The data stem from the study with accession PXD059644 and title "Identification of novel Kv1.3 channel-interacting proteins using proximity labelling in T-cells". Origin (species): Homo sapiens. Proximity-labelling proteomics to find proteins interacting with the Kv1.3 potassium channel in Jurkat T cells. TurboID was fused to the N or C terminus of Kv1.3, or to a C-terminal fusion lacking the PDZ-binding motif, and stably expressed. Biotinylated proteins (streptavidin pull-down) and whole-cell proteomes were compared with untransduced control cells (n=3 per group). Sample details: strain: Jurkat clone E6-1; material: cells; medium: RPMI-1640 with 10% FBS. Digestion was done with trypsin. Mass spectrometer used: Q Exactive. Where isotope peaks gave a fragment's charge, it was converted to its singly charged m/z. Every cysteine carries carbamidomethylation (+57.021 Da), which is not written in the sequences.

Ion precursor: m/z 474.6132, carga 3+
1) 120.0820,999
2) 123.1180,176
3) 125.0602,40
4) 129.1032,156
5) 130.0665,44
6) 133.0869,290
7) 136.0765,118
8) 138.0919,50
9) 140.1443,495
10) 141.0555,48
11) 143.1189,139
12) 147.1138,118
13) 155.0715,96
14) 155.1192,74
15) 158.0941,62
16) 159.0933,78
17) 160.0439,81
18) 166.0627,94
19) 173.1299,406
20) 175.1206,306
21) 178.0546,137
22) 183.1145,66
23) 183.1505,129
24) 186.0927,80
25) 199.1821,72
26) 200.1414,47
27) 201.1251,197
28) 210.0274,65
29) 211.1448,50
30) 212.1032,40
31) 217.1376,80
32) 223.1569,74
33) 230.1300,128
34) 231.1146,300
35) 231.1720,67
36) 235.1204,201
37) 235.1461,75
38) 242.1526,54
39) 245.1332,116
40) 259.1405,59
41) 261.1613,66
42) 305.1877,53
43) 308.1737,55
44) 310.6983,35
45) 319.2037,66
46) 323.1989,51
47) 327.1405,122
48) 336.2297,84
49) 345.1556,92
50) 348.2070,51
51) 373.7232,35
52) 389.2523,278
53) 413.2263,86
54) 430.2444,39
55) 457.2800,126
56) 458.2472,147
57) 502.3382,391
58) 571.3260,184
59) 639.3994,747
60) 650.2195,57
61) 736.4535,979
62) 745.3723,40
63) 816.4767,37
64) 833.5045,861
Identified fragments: 175.1206 y1 | 389.2523 y3 | 502.3382 y4 | 639.3994 y5 | 736.4535 y6 | 833.5045 y7 | 158.0941 y1-NH3 | 259.1405 y2-NH3 | 816.4767 y7-NH3 | 345.1556 b3-H2O | 458.2472 b4-H2O | 571.3260 b5-H2O | 173.1299 internal SI-CO | 183.1145 internal SI-H2O | 183.1505 internal LP-CO | 201.1251 internal SI | 211.1448 internal LP | 235.1204 internal PH | 348.2070 internal PHI | 120.0820 imm F
Rank 1: QFSILPPHILTR, confident, 99%
Calculated mass: 1420.8191 Da; Intensity explained: 59%; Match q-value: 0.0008; Taxon: Homo sapiens; Measured neutral mass: 1420.818 Da; Residues the ladder does not order: Q1-L5, L10-T11